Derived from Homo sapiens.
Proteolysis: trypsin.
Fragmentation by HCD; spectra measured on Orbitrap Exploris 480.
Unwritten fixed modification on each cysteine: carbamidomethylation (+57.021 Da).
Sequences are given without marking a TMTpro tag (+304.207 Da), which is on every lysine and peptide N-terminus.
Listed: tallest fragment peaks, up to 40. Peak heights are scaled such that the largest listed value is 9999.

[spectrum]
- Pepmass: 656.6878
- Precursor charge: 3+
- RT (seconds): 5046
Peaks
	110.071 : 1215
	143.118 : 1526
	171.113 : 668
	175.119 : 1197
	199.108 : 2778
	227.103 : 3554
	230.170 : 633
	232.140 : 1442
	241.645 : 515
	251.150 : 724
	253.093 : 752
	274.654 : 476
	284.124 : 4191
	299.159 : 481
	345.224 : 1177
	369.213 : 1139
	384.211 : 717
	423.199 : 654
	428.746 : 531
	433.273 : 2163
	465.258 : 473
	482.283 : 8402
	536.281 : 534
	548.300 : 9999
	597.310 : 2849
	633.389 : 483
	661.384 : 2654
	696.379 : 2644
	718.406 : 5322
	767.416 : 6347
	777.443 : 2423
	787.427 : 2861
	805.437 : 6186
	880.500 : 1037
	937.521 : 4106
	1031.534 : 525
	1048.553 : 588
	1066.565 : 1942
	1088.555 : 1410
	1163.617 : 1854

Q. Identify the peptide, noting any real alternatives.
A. QDLGSPEGIAVDHLGR (prob. 0.99)

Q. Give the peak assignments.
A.
110.071  imm(H)
143.118  internal LG-CO
171.113  internal LG
175.119  y1
199.108  internal PE-CO
227.103  internal PE
232.140  y2
241.645  y4^2
251.150  internal HL
253.093  internal DH
284.124  internal PEG
299.159  y5^2
345.224  y3
384.211  y7^2
423.199  internal AVDH
433.273  b1
465.258  y4-NH3
482.283  y4
548.300  b2
597.310  y5
633.389  a3
661.384  b3
696.379  y6
718.406  b4
767.416  y7
777.443  a5
787.427  b5-H2O
805.437  b5
880.500  y8
937.521  y9
1031.534  b7
1048.553  y10-H2O
1066.565  y10
1088.555  b8
1163.617  y11

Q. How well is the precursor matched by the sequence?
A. Error +1.0 ppm vs. calculated m/z 656.6872.

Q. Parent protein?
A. Nidogen-1 (NID1, P14543), residues 1018 to 1033.